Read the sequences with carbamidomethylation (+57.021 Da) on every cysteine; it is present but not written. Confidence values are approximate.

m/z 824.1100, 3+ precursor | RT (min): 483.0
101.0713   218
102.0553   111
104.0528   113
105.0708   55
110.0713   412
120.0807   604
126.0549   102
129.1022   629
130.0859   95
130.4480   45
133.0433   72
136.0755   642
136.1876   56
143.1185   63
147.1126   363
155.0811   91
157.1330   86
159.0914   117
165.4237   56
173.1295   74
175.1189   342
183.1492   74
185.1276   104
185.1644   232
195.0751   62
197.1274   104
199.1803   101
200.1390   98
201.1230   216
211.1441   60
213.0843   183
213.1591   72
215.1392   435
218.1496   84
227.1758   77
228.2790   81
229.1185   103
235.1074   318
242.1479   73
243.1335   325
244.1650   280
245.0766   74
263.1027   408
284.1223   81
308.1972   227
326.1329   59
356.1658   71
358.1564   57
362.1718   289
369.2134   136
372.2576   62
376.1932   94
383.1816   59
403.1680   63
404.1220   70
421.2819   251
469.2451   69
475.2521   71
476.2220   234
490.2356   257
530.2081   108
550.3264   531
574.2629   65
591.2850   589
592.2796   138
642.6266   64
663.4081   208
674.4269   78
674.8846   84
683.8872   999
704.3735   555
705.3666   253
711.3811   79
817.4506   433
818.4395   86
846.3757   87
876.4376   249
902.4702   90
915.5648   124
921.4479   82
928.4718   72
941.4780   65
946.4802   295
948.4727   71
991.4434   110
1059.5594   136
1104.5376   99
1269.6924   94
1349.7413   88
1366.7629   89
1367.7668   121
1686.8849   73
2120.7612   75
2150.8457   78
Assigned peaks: 683.8872 y12^2+ | 120.0807 imm. F | 591.2850 y5 | 704.3735 y6 | 550.3264 int PPLLE | 817.4506 y7 | 263.1027 b2 | 175.1189 y1 | 235.1074 a2 | 946.4802 y8 | 362.1718 b3 | 490.2356 y4 | 421.2819 int ILPP | 308.1972 int LPP | 663.4081 int PPLLEL | 1059.5594 y9 | 1367.7668 y12 isotope | 102.0553 imm. E | 991.4434 b8 | 1104.5376 b9 | 1269.6924 y11 | 376.1932 y3 | 1366.7629 y12 | 1349.7413 y12-17 | 818.4395 precursor-17^3+ | 674.8846 y12-18^2+ | 928.4718 y8-18 | 133.0433 imm. C(cam) | 475.2521 b4 | 404.1220 int NCE | 574.2629 y5-17
Best candidate: DFVLNCEILPPLLELLTNSNR
Conf.: highly likely, 90%
Modified residues: only the fixed ones; Formula: C110H180N28O34S; Share of listed intensity explained: 47%; From protein: Importin subunit alpha-6 (KPNA5, O15131); Protein positions: 206-226; Neutral mass: 2469.308 Da

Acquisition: The sample derives from Homo sapiens. The peptides result from digestion with trypsin. MS2 fragmentation method: HCD.